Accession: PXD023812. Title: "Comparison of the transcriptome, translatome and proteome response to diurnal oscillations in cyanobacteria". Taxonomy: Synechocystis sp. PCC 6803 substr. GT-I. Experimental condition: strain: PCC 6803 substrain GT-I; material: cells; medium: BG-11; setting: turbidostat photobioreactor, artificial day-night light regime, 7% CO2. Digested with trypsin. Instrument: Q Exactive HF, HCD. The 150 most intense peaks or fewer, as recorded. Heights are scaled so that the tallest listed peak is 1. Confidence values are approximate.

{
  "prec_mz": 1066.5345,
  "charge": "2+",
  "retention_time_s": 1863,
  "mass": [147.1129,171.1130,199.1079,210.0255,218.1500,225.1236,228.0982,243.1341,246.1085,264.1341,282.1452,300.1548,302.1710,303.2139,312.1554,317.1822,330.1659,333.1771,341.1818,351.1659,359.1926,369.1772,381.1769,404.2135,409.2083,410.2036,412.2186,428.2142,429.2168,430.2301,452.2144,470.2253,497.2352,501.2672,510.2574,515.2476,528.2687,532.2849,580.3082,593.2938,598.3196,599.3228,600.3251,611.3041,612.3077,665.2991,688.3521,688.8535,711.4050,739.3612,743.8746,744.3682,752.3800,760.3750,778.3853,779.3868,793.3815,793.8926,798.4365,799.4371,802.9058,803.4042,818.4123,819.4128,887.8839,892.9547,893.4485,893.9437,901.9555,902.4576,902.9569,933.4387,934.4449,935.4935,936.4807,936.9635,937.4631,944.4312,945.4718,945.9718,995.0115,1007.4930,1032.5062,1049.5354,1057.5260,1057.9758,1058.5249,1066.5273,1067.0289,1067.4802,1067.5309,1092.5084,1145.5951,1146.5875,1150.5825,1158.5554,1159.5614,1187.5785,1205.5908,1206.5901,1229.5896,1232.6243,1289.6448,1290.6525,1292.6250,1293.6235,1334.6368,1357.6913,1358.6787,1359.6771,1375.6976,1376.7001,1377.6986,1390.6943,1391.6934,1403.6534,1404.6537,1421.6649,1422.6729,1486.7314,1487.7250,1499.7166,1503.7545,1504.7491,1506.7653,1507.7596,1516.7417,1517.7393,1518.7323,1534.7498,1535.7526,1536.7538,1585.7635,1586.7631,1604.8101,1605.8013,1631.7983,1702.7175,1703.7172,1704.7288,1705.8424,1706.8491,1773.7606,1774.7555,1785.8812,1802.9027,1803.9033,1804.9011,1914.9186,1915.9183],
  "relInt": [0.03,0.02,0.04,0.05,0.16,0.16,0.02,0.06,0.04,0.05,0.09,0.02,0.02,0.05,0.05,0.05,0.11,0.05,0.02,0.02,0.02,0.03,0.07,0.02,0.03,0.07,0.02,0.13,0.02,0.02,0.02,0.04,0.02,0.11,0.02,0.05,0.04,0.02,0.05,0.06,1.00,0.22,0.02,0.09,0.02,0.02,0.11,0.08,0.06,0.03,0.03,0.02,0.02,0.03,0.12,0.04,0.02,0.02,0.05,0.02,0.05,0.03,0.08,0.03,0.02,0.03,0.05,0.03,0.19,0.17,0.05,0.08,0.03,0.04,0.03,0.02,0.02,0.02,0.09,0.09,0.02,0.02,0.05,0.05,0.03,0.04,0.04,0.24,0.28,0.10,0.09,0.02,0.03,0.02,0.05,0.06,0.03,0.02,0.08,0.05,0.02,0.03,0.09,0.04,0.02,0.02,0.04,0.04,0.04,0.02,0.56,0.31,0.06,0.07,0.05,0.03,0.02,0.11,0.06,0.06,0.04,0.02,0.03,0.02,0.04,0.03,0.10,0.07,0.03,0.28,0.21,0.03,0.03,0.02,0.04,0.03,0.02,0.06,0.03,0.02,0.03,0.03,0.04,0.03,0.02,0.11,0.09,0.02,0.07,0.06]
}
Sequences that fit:
  (ac)-TVSPTTQPQTNHSLPPADAK [99%]
PTMs: acetylation on the N-terminus; Precursor mass error: -0.1 ppm; Explained intensity: 70%; Backbone bonds with an ion: 18 of 19; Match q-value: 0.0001; Protein's organism: Synechocystis sp.
Peak labels:
| m/z | ion |
|---|---|
| 147.1129 | y1 |
| 171.1130 | internal PT-28 |
| 199.1079 | internal PT |
| 218.1500 | y2 |
| 225.1236 | b2-18 |
| 243.1341 | b2 |
| 282.1452 | internal PTT-18 |
| 300.1548 | internal PTT |
| 302.1710 | a3 |
| 312.1554 | b3-18 |
| 330.1659 | b3 |
| 333.1771 | y3 |
| 381.1769 | internal PPAD |
| 404.2135 | y4 |
| 409.2083 | b4-18 |
| 428.2142 | internal PTTQ |
| 429.2168 | internal PTTQ+i |
| 452.2144 | internal PPADA |
| 501.2672 | y5 |
| 510.2574 | b5-18 |
| 528.2687 | b5 |
| 580.3082 | y6-18 |
| 598.3196 | y6 |
| 599.3228 | y6+i |
| 600.3251 | y6+2i |
| 611.3041 | b6-18 |
| 612.3077 | b6-18+i |
| 665.2991 | internal PQTNHS |
| 688.3521 | y13^2 |
| 688.8535 | y13^2+i |
| 711.4050 | y7 |
| 739.3612 | b7-18 |
| 743.8746 | y14-17^2 |
| 752.3800 | y14^2 |
| 798.4365 | y8 |
| 799.4371 | y8+i |
| 802.9058 | y15^2 |
| 803.4042 | y15^2+i |
| 892.9547 | y17-18^2 |
| 893.4485 | y17-17^2 |
| 893.9437 | y17-17^2+i |
| 901.9555 | y17^2 |
| 902.4576 | y17^2+i |
| 902.9569 | y17^2+2i |
| 935.4935 | y9 |
| 936.9635 | y18-17^2 |
| 937.4631 | y18-17^2+i |
| 945.4718 | y18^2 |
| 945.9718 | y18^2+i |
| 995.0115 | y19^2 |
| 1032.5062 | y10-17 |
| 1049.5354 | y10 |
| 1057.5260 | prec-18^2 |
| 1150.5825 | y11 |
| 1334.6368 | b12 |
| 1357.6913 | y13-18 |
| 1358.6787 | y13-17 |
| 1359.6771 | y13-17+i |
| 1375.6976 | y13 |
| 1376.7001 | y13+i |
| 1377.6986 | y13+2i |
| 1403.6534 | b13-18 |
| 1404.6537 | b13-18+i |
| 1421.6649 | b13 |
| 1422.6729 | b13+i |
| 1486.7314 | y14-17 |
| 1487.7250 | y14-17+i |
| 1503.7545 | y14 |
| 1504.7491 | y14+i |
| 1516.7417 | b14-18 |
| 1517.7393 | b14-18+i |
| 1518.7323 | b14-18+2i |
| 1534.7498 | b14 |
| 1535.7526 | b14+i |
| 1536.7538 | b14+2i |
| 1604.8101 | y15 |
| 1605.8013 | y15+i |
| 1631.7983 | b15 |
| 1705.8424 | y16 |
| 1706.8491 | y16+i |
| 1785.8812 | y17-17 |
| 1802.9027 | y17 |
| 1803.9033 | y17+i |
| 1804.9011 | y17+2i |
| 1914.9186 | b18 |
| 1915.9183 | b18+i |